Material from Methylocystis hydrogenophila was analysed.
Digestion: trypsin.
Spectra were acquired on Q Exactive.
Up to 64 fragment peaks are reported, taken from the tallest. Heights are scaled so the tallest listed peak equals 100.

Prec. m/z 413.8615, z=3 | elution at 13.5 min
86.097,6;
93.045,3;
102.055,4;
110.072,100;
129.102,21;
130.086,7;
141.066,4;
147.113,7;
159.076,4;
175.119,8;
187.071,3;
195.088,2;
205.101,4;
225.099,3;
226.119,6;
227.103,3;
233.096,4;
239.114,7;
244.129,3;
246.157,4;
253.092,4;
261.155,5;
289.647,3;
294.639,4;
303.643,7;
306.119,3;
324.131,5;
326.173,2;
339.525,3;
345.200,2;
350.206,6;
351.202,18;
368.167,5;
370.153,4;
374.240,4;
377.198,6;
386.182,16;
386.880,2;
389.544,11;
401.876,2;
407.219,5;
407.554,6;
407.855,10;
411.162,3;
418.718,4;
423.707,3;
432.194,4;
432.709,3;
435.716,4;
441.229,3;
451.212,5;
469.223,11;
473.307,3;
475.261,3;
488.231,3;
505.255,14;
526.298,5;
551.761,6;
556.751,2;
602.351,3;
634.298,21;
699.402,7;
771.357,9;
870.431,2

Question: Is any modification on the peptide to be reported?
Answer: No.

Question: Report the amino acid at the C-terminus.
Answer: R = arginine.

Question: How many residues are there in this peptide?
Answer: 10 residues.

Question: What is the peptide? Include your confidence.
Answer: HTMVHEQMAR (0.99)

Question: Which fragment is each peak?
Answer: 102.055: imm E | 110.072: imm H | 175.119: y1+ | 205.101: int(TM-CO) | 233.096: int(TM) | 239.114: b2+ | 246.157: y2+ | 294.639: b5-H2O++ | 303.643: b5++ | 368.167: b6++ | 370.153: b3+ | 377.198: y3+ | 386.182: y6++ | 407.855: p-H2O+++ | 432.194: b7++ | 435.716: y7++ | 441.229: a4+ | 451.212: b4-H2O+ | 469.223: b4+ | 488.231: y4-NH3+ | 505.255: y4+ | 551.761: y9++ | 634.298: y5+ | 771.357: y6+ | 870.431: y7+

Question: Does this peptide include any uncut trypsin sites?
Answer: No, none.

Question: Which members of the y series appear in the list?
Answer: y1, y2, y3, y4, y5, y6, y7 and y9.